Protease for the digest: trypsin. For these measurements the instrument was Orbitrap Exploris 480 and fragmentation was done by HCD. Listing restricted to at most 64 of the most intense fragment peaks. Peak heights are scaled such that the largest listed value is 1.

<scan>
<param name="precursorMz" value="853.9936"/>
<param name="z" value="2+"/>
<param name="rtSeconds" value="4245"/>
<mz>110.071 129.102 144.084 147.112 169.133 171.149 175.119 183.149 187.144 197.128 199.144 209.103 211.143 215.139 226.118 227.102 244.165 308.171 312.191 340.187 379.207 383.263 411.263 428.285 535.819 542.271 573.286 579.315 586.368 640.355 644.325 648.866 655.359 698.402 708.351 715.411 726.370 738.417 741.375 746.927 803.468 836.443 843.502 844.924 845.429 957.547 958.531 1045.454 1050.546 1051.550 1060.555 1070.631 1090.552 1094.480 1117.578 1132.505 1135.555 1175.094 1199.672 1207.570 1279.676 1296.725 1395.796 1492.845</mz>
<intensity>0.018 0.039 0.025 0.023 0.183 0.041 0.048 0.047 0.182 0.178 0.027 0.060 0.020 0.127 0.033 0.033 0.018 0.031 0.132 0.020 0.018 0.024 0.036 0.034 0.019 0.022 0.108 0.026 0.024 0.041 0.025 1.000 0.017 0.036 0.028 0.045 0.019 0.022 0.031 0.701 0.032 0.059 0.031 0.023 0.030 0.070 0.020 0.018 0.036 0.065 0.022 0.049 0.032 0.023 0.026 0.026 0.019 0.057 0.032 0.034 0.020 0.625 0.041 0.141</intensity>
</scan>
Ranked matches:
1) TLPVPELNKEVQAIR, high, 99%
Monoisotopic mass: 1705.9727 Da; Precursor mass error: -0.0 ppm; Precursor neutral mass: 1705.973 Da; Residues the ladder does not order: V11-I14
Annotated peaks:
mz,ion
175.119,y(1)
586.368,y(5)
715.411,y(6)
843.502,y(7)
957.547,y(8)
1070.631,y(9)
535.819,y(9) 2+
1199.672,y(10)
1296.725,y(11)
648.866,y(11) 2+
1395.796,y(12)
698.402,y(12) 2+
1492.845,y(13)
746.927,y(13) 2+
803.468,y(14) 2+
215.139,b(2)
312.191,b(3)
411.263,b(4)
640.355,y(11)-NH3 2+
738.417,y(13)-NH3 2+
197.128,b(2)-H2O
187.144,a(2)
383.263,a(4)
183.149,int. LP-CO
211.143,int. LP
227.102,int. PE
340.187,int. PEL